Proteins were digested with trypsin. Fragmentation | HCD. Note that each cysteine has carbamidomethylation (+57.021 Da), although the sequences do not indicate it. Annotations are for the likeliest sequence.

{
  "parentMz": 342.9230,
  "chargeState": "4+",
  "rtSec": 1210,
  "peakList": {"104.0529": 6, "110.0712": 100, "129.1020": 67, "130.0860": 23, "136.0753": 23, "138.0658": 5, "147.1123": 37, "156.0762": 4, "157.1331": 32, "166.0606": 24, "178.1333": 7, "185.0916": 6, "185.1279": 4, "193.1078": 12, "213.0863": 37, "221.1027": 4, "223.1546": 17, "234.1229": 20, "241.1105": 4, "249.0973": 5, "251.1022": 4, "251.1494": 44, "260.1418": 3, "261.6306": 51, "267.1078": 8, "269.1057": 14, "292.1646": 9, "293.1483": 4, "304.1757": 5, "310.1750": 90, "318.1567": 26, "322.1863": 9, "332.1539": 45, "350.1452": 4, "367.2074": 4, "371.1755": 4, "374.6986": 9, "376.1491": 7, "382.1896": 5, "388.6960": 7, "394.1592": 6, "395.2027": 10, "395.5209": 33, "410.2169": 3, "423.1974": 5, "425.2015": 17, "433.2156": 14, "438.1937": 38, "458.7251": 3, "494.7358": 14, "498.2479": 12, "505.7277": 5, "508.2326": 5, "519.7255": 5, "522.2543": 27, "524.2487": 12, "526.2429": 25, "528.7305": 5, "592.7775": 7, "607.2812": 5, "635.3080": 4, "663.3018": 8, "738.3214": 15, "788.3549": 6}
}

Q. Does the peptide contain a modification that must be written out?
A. Negative.

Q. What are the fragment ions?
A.
147.1123  y1 +K
310.1750  y2 +Y
425.2015  y3 +D
522.2543  y4 +P
261.6306  y4 2+
788.3549  y6 +EH
458.7251  y7 2+ +K
524.2487  y8 2+ +M
592.7775  y9 2+ +H
395.5209  y9 3+
433.2156  y10 3+ +L
185.1279  b2 +AL
322.1863  b3 +H
129.1020  y1-H2O
130.0860  y1-NH3
292.1646  y2-H2O
293.1483  y2-NH3
304.1757  b3-H2O
157.1331  a2
185.0916  internal-PD-CO
213.0863  internal-PD
223.1546  internal-LH-CO
241.1105  internal-HM-CO
249.0973  internal-EH-H2O
251.1494  internal-LH
260.1418  internal-MK
267.1078  internal-EH
269.1057  internal-HM
350.1452  internal-HPD
376.1491  internal-PDY
382.1896  internal-LHM
395.2027  internal-KEH
526.2429  internal-HMKE
104.0529  immonium M
110.0712  immonium H
136.0753  immonium Y

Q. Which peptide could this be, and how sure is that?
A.
  ALHMKEHPDYK: 0.99